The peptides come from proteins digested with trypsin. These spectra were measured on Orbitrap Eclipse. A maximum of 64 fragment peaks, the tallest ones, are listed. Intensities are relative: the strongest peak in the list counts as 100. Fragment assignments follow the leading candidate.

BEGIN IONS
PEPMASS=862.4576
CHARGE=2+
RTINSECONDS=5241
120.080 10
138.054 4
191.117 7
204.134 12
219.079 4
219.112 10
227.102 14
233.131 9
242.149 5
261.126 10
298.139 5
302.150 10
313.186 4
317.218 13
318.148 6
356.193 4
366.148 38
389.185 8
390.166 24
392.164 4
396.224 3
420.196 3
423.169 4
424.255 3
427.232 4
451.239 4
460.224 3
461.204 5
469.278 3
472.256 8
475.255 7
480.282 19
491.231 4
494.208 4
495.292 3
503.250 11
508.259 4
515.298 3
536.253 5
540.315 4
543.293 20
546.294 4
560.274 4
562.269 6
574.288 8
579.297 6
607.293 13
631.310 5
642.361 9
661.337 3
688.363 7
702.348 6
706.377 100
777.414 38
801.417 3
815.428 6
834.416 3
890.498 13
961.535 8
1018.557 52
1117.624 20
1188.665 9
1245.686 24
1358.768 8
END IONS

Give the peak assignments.
y2+ +GK	204.13
y3+ +L	317.22
y4+ +Y	480.28
y6+ +PE	706.38
y7+ +A	777.41
y8+ +I	890.50
y9+ +A	961.54
y11+ +VG	1117.62
y12+ +A	1188.67
y13+ +G	1245.69
y14+ +L	1358.77
b2+ +FA	219.11
b3+ +M[+15.9949]	366.15
b5+ +LG	536.25
b6+ +A	607.29
b9+ +VGA	834.42
y6-H2O+	688.36
b3-CH4SO+	302.15
b5-CH4SO+	472.26
b6-CH4SO+	543.29
b7-CH4SO+	642.36
a2+	191.12
a5+	508.26
a6+	579.30
internal AM[+15.9949]	219.08
internal PE	227.10
internal M[+15.9949]L-CO	233.13
internal LGA	242.15
internal M[+15.9949]L	261.13
internal APE	298.14
internal GAIA	313.19
internal M[+15.9949]LG	318.15
internal AM[+15.9949]LG	389.19
internal PEY	390.17
internal APEY	461.20
internal PEYL	503.25
internal PEYLG	560.27
imm. F	120.08

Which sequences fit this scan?
FAM[+15.9949]LGAVGAIAPEYLGK - firm, 99%

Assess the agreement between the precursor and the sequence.
The error is -0.5 ppm relative to the theoretical m/z of 862.4580.

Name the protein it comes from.
Chlorophyll a-b binding protein 3, chloroplastic (lhca3, Q32904, Pisum sativum), residues 108 to 124 (shared; other genes: 1).

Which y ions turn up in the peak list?
y2, y3, y4, y6, y7, y8, y9, y11, y12, y13 and y14.